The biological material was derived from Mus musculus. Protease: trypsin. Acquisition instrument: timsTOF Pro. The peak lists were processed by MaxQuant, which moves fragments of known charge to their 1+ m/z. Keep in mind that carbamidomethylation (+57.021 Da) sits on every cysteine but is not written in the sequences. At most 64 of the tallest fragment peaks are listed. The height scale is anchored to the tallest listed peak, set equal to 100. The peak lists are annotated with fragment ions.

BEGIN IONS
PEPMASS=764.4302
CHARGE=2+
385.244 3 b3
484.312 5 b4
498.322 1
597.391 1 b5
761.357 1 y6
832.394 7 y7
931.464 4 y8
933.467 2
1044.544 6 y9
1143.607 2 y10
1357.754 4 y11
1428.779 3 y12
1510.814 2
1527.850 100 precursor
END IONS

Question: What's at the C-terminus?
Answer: Residue: lysine (K).

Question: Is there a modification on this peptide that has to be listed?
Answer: Yes, it carries hydroxyisobutyrylation on K3.

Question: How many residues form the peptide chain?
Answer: A total of 13 residues.

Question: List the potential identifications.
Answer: VAK[+86.0368]VLVAQHDAYK - strong, 90%

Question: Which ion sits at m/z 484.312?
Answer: mz=484.312; ion=b4; description=the first 4 residues (VAKV), charge 1+